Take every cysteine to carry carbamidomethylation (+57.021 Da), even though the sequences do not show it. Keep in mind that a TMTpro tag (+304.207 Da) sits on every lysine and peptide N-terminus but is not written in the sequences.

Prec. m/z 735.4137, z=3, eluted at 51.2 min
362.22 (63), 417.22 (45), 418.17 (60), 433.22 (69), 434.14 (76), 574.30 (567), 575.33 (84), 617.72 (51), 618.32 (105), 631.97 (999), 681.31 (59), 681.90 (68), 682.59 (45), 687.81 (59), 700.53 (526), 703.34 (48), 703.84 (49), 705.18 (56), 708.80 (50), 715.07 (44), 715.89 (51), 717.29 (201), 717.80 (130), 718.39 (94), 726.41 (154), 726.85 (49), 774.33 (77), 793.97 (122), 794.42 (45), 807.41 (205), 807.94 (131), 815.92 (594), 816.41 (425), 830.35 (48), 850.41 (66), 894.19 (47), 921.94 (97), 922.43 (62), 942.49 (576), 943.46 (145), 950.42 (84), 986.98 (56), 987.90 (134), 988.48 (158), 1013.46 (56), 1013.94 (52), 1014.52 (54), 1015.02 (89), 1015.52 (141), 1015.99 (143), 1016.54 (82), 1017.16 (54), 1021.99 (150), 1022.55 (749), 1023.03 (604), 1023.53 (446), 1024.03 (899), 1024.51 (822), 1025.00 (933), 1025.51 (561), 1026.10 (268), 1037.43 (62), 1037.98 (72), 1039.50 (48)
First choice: GPDQQKPAGVLSGGER (99%)
Formula: C82[13C]14H160N24[15N]4O30; Calculated mass: 2203.2206 Da; Share of listed intensity explained: 31%; Protein: Energy-dependent translational throttle protein EttA (ettA, A0A291Q8M3); Position in protein: 433-448
Interpreted peaks:
- y4+, 418.17
- y6+, 618.32
- y7+, 717.29
- y8+, 774.33
- y10+, 942.49
- y11++, 687.81
- y13++, 815.92
- y15++, 921.94
- b1+, 362.22
- b3+, 574.30
- b5+, 830.35
- b6++, 631.97
- b8++, 715.89
- b10++, 793.97
- b12++, 894.19
- b15++, 1015.99
- b3+ iso1, 575.33
- y10+ iso1, 943.46

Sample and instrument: The sample analysed here came from Streptomyces formicae. Biomass from SFM agar (5 days, cellophane) lysed in SDS, chloroform/methanol precipitation, trypsin digestion in SDC, TMT16plex labelling, pooled, high-pH reversed-phase fractionation, LC-MS/MS on Orbitrap Eclipse. Sample conditions: material: whole-cell biomass; medium: SFM agar; time: 5 days growth. Protease: trypsin. Mass spectrometer Orbitrap Eclipse, fragmentation CID. Fragment m/z values are accurate only to about 0.5.